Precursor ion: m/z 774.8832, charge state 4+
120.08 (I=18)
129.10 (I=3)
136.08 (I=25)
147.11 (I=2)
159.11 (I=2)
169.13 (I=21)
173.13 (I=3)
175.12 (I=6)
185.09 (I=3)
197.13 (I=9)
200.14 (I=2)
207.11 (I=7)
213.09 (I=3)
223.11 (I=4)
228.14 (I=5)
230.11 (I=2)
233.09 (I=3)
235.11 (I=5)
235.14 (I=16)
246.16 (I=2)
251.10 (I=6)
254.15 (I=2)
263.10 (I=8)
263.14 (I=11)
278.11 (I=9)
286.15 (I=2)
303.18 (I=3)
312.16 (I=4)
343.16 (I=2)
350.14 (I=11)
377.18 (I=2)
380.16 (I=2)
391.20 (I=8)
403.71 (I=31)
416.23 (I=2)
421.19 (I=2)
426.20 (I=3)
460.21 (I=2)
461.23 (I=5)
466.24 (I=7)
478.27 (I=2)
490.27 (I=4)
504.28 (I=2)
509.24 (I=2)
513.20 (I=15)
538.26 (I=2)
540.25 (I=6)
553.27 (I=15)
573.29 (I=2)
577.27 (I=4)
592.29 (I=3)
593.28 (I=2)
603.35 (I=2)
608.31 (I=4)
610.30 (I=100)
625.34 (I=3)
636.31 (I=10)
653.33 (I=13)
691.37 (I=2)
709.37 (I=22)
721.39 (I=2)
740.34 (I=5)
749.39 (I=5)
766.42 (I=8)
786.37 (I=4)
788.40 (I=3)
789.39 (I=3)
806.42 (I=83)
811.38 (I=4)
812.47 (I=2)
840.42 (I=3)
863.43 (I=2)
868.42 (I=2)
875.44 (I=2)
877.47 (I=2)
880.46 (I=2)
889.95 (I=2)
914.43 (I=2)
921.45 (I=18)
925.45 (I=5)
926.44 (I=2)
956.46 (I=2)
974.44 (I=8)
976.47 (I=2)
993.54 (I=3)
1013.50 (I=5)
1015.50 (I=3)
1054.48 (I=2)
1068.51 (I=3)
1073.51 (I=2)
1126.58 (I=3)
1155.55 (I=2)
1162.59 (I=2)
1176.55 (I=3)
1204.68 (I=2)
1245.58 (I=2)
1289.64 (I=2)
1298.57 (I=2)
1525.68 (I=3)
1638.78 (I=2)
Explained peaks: 120.08 Imm-F, 136.08 Imm-Y, 169.13 int. PV-28, 175.12 y1, 185.09 int. DP-28, 197.13 int. PV, 200.14 int. NI-28, 207.11 int. SF-28, 213.09 int. DP, 223.11 int. YS-28, 228.14 int. NI, 233.09 int. YS-18, 235.11 int. SF, 235.14 a2, 251.10 int. YS, 254.15 int. PVG, 263.10 int. FD, 263.14 b2, 278.11 int. YN, 286.15 y2-17, 303.18 y2, 312.16 int. DPV, 343.16 int. GGLD, 350.14 int. SFD, 377.18 int. VYN, 391.20 int. YNI, 403.71 y7^2, 426.20 b3, 461.23 y8^2, 466.24 y3, 490.27 int. VYNI, 504.28 int. YNII, 513.20 int. YSFD, 540.25 b4, 553.27 y4, 592.29 y5-18, 593.28 y5-17, 610.30 y5, 625.34 a5, 636.31 b5-17, 653.33 b5, 709.37 y6, 749.39 b6-17, 766.42 b6, 788.40 y7-18, 789.39 y7-17, 806.42 y7, 840.42 b16^2, 863.43 b8-17, 880.46 b8, 889.95 b17^2, 921.45 y8, 993.54 b9, 1068.51 y9, 1155.55 y10
Suggested sequence: YVYNIIGGLDEEGKGAVYSFDPVGSYQR (0.99)
Mods: none
Precursor error: +5.2 ppm
Bonds covered: 19 of 27
From protein: Proteasome subunit beta type-1 (PSMB1, P20618)
Order taken from the database: Y1-V2, D10-A16

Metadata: The biological material was derived from Homo sapiens. The technique used to fragment the peptides was HCD.